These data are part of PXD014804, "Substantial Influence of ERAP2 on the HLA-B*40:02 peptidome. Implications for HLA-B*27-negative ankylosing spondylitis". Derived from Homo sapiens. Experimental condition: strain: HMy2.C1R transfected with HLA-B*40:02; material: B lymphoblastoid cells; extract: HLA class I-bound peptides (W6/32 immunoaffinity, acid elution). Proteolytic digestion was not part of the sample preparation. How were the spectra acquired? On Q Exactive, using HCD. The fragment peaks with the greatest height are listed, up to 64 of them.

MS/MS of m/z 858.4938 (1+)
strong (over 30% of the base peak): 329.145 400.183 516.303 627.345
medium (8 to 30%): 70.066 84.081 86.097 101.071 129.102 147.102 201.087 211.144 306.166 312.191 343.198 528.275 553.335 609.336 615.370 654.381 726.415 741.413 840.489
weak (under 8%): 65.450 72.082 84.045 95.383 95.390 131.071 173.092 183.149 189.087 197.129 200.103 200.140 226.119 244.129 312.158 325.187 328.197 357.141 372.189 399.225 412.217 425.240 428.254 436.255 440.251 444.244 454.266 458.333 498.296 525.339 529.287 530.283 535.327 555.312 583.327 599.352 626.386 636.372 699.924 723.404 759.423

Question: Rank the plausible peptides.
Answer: KDVPITSV
Chance of being right: 99%

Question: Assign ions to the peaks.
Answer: {"y3": 306.166, "y5": 516.303, "y6": 615.370, "b2": 244.129, "b3": 343.198, "b4": 440.251, "b5": 553.335, "b6": 654.381, "b7": 741.413, "y5-H2O": 498.296, "b5-H2O": 535.327, "b6-H2O": 636.372, "b7-H2O": 723.404, "a5": 525.339, "a6": 626.386, "prec-H2O": 840.489, "int(DVP)": 312.158, "int(PIT)": 312.191, "int(PITS)": 399.225, "int(DVPI)": 425.240, "imm(P)": 70.066, "imm(V)": 72.082, "imm(K-NH3)": 84.081, "imm(L/I)": 86.097}
Looks chimeric with: AEQAKVVL, 1+, precursor 857.51. Ions: b2 201.087, b3 329.145, b4 400.183, y4 458.333, b5 528.275, b6 627.345, b7 726.415